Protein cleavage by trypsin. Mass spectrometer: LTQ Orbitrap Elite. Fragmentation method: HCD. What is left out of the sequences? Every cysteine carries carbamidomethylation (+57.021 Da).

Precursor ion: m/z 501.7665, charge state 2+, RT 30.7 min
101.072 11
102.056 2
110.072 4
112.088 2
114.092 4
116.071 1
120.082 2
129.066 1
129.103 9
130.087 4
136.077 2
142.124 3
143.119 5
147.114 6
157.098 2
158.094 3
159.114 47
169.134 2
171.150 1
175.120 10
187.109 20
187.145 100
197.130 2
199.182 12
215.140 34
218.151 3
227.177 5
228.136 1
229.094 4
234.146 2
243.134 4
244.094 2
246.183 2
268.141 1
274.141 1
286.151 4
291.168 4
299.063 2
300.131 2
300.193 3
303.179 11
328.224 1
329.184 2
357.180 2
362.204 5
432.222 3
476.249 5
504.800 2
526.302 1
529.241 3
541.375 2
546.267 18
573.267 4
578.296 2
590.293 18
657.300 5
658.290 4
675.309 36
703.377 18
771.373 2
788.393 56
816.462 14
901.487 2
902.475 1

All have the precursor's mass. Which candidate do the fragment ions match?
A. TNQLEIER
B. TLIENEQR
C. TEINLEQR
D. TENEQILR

Option B. For the b and y ions, the match counts are 2 for A, 9 for B, 4 for C and 2 for D.

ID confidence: near certain, 99%
Fragment annotation: 101.072 = Q immonium, 102.056 = E immonium, 112.088 = R-NH3 immonium, 158.094 = y1-NH3, 175.120 = y1, 187.145 = a2, 197.130 = b2-H2O, 199.182 = int LI-CO, 215.140 = b2, 227.177 = int LI, 243.134 = int IE, 244.094 = int EN, 286.151 = y2-NH3, 303.179 = y2, 328.224 = b3, 357.180 = int IEN, 432.222 = y3, 529.241 = y4-NH3, 546.267 = y4, 657.300 = y5-H2O, 675.309 = y5, 771.373 = y6-NH3, 788.393 = y6, 901.487 = y7